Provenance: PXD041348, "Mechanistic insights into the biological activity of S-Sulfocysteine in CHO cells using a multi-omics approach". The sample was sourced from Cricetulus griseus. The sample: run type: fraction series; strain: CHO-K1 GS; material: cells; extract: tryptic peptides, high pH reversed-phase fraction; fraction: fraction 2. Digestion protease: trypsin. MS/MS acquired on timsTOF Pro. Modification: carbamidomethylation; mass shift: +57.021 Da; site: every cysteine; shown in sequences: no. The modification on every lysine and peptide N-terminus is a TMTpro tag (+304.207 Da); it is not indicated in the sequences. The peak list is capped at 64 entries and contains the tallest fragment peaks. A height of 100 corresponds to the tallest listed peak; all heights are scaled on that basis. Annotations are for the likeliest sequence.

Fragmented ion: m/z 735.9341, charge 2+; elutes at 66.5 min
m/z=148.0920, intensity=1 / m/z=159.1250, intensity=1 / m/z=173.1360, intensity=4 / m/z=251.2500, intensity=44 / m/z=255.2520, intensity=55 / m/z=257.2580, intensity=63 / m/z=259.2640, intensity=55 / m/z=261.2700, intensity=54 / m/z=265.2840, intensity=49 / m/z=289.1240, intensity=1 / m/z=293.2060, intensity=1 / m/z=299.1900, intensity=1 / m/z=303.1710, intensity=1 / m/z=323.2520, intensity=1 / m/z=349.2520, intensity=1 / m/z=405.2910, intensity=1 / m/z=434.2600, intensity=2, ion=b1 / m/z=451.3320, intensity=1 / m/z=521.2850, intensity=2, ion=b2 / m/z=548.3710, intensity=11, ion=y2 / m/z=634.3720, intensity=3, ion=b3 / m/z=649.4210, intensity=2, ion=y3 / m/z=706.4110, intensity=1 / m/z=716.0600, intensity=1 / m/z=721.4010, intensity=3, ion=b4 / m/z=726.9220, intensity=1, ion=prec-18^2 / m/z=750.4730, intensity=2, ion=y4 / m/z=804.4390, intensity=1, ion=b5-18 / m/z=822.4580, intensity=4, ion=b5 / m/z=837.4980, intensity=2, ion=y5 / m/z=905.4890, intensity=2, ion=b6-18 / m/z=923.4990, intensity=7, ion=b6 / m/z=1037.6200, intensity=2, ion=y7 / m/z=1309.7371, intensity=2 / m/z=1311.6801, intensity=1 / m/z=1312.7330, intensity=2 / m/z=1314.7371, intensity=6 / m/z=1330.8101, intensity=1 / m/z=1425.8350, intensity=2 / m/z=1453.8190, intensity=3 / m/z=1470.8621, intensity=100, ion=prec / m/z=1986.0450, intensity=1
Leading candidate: ESISTTPK 90%
PTMs: only the fixed ones; Formula: C52[13C]14H113N11[15N]4O21; Calculated mass: 1469.8587 Da; Error: -3.4 ppm; Share of listed intensity explained: 29%; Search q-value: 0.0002; Taxon: Cricetulus griseus; Precursor neutral mass: 1469.854 Da